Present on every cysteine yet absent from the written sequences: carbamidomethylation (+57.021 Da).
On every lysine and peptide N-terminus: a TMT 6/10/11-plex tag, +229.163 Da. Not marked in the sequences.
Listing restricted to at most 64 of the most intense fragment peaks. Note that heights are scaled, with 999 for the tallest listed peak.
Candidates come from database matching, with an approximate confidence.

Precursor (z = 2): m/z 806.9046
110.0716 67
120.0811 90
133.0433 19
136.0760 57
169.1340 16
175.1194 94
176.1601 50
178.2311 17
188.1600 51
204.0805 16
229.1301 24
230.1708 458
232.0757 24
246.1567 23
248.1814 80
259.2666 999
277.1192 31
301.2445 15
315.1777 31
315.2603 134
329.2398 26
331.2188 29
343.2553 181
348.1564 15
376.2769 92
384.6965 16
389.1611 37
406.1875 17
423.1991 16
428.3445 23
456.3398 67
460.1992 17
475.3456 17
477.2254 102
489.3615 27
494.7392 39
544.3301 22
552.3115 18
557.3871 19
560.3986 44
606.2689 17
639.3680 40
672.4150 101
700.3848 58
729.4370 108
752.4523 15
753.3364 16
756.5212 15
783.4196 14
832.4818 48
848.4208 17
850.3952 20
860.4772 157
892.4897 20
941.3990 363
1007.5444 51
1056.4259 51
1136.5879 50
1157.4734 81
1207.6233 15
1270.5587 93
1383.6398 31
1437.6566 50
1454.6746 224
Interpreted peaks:
175.1194 → y1
246.1567 → y2
406.1875 → y3
477.2254 → y4
606.2689 → y5
753.3364 → y6
941.3990 → y8
1056.4259 → y9
1157.4734 → y10
1270.5587 → y11
343.2553 → b1
456.3398 → b2
557.3871 → b3
672.4150 → b4
729.4370 → b5
860.4772 → b6
1007.5444 → b7
1136.5879 → b8
1207.6233 → b9
229.1301 → y2-17
389.1611 → y3-17
460.1992 → y4-17
315.2603 → a1
428.3445 → a2
832.4818 → a6
204.0805 → int. AC-28
232.0757 → int. AC
277.1192 → int. FE
348.1564 → int. FEA
120.0811 → immonium F
133.0433 → immonium C(cam)
230.1708 → cleaved tag
Potential peptides:
#1 LITDGMFEACAR, confident
Mods: only the fixed ones
Chemical formula: C66[13C]4H114N17[15N]O21S2
Explained intensity: 53%
Bonds covered: 11 of 11
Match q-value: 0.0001
From protein: NAD-dependent malic enzyme 3 (malS, O34389)
Residues: 486-497
Observed mass: 1611.795 Da

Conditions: organism=Bacillus subtilis PY79. Sample conditions: strain: PY79; material: mature spores; extract: high pH reversed-phase peptide fraction; fraction: 4. The sample was digested using trypsin. Acquisition was done on Orbitrap Fusion.